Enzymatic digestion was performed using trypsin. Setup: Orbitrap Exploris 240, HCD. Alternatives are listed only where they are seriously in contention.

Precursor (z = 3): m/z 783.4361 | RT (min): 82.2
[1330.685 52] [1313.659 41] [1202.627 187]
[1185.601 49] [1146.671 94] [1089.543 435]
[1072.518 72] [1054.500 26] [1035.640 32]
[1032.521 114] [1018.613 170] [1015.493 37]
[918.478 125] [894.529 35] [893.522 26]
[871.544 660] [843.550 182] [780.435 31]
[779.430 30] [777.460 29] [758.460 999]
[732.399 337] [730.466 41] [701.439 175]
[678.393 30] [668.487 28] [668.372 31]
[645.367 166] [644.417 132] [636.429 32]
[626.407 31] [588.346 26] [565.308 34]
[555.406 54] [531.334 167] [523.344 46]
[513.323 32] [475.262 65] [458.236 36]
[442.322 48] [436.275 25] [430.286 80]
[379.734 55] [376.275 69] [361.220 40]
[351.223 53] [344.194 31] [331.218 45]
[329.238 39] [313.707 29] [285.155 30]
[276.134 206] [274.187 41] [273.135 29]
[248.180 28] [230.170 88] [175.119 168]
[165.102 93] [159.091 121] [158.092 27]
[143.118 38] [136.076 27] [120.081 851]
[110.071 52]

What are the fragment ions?
| m/z | ion |
|---|---|
| 175.119 | y1 |
| 274.187 | y2 |
| 361.220 | y3 |
| 475.262 | y4 |
| 588.346 | y5 |
| 645.367 | y6 |
| 732.399 | y7 |
| 918.478 | y8 |
| 1032.521 | y9 |
| 1089.543 | y10 |
| 1202.627 | y11 |
| 1330.685 | y12 |
| 331.218 | b1 |
| 430.286 | b2 |
| 531.334 | b3 |
| 644.417 | b4 |
| 701.439 | b5 |
| 758.460 | b6 |
| 871.544 | b7 |
| 1018.613 | b8 |
| 1146.671 | b9 |
| 158.092 | y1-NH3 |
| 344.194 | y3-NH3 |
| 458.236 | y4-NH3 |
| 1015.493 | y9-NH3 |
| 1072.518 | y10-NH3 |
| 1185.601 | y11-NH3 |
| 1313.659 | y12-NH3 |
| 513.323 | b3-H2O |
| 626.407 | b4-H2O |
| 730.466 | a6 |
| 843.550 | a7 |
| 276.134 | internal-FQ |
| 285.155 | internal-LGN |
| 120.081 | imm. F |
| 159.091 | imm. W |
| 230.170 | cleaved tag |

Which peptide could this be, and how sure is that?
(+229.16)-TVTLGGIFQLGNWSGLNSVR
Est. probability: 0.99
Could also be: none

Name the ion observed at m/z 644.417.
It is b4 at m/z 644.417: the first 4 residues (TVTL), charge 1+.

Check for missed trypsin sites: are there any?
None were missed.

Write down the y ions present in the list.
y1, y2, y3, y4, y5, y6, y7, y8, y9, y10, y11 and y12.

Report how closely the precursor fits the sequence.
We calculate m/z 783.4356, so the error is +0.6 ppm.